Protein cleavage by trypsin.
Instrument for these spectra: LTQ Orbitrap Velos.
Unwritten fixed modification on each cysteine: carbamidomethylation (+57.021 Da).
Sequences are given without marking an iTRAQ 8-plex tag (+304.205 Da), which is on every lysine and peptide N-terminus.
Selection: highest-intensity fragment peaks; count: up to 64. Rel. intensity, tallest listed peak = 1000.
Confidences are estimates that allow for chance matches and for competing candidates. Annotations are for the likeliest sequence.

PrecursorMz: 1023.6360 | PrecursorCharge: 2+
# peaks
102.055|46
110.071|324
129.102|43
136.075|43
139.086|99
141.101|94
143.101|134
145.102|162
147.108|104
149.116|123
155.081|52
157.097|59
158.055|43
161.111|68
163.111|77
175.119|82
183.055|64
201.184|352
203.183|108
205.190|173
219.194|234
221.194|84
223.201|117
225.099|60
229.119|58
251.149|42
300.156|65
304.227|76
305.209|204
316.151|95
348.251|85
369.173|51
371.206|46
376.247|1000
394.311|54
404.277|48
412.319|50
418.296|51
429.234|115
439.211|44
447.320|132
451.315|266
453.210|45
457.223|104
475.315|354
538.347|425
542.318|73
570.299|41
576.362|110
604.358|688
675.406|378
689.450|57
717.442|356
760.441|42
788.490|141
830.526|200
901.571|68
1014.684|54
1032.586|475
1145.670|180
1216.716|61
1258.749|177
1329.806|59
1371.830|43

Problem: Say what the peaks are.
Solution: immonium E = 102.055, immonium H = 110.071, internal-HS = 225.099, internal-VE = 229.119, internal-LH = 251.149, cleaved tag = 305.209, internal-LSD = 316.151, a1 = 348.251, b1 = 376.247, internal-ILSD = 429.234, a2 = 447.320, y1 = 451.315, b2 = 475.315, y2 = 538.347, a3 = 576.362, b3 = 604.358, y3 = 675.406, a4 = 689.450, b4 = 717.442, y4 = 788.490, b5 = 830.526, y5 = 901.571, b7 = 1032.586, b8 = 1145.670, y8 = 1216.716, b9 = 1258.749, y9 = 1329.806, b10 = 1371.830

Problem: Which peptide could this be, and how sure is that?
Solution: {"AVEILSDILLHSK": "90%"}

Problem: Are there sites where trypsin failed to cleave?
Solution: Missed cleavages: none.

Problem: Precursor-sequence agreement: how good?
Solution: The calculated m/z is 1023.6246, so the error is +11.2 ppm.

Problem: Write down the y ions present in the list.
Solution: y1, y2, y3, y4, y5, y8 and y9.

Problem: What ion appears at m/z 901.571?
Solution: What appears at m/z 901.571 is y5, namely the last 5 residues (LLHSK), charge 1+.